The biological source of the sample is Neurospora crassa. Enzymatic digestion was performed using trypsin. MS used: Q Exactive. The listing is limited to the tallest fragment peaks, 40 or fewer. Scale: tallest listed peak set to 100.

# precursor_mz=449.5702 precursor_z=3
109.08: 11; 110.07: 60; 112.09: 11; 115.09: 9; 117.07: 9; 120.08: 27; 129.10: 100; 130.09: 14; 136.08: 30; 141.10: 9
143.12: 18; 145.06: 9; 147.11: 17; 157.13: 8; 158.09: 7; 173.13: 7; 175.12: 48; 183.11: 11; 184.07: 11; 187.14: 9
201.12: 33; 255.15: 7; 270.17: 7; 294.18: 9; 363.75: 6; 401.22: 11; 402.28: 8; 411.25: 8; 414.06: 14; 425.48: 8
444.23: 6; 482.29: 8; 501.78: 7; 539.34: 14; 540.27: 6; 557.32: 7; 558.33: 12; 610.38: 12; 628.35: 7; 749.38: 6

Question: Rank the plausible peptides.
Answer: KLS(ph)NDVAHVRK [confident, 99%]

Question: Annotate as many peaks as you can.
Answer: 110.07 imm. H | 112.09 imm. R-NH3 | 129.10 y1-H2O | 130.09 y1-NH3 | 147.11 y1 | 270.17 y4 2+ | 402.28 y3 | 539.34 y4 | 540.27 b5-H3PO4 | 610.38 y5

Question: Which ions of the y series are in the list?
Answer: y1, y3, y4 and y5.

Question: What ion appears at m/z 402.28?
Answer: Peak m/z 402.28 -> y3: the last 3 residues (VRK), charge 1+.

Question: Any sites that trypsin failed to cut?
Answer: Count: 2. Location: after K1 and R10.

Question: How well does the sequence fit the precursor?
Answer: The calculated m/z comes out at 449.5695, for an error of +1.5 ppm.